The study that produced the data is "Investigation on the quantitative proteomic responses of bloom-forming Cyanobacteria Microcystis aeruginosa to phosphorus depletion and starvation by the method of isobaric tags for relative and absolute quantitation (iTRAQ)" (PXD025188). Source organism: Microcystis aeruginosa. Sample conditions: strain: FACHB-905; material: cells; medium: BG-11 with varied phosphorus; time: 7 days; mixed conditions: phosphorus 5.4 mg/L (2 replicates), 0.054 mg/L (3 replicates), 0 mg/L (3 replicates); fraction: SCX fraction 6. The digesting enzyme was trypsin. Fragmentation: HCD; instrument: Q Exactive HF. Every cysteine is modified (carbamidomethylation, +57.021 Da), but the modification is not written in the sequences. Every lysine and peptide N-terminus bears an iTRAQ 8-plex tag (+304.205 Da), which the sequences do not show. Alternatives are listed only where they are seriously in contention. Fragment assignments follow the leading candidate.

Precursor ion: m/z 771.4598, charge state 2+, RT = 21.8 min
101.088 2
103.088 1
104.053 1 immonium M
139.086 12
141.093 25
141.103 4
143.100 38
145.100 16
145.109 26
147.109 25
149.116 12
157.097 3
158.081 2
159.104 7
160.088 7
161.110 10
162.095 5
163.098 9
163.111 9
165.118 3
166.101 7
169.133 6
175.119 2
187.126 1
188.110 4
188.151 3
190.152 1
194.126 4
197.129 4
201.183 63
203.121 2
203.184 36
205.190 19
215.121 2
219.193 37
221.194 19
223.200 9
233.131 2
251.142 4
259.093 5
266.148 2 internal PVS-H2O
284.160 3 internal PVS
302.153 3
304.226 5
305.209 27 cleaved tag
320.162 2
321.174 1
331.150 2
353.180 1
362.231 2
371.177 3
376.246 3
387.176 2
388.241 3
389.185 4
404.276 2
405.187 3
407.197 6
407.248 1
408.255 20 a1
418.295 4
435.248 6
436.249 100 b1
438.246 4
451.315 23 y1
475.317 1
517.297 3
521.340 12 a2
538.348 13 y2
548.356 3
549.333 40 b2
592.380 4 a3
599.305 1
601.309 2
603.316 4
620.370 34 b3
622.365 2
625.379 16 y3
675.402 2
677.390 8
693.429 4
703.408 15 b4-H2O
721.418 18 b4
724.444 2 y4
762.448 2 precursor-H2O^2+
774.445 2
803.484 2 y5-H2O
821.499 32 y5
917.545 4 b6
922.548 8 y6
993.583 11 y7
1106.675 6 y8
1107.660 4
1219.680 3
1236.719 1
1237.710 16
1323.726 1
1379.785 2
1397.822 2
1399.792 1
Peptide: MIATPVSSK
Estimated probability: 99%
Chemical formula: C54[13C]14H120N16[15N]2O19S | Calculated monoisotopic mass: 1540.9108 Da | Precursor mass error: -3.7 ppm | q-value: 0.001 | Protein: Glycosyl hydrolase family 57 (MAE_57810, B0JI41) | Protein's organism: Microcystis aeruginosa | Measured neutral mass: 1540.905 Da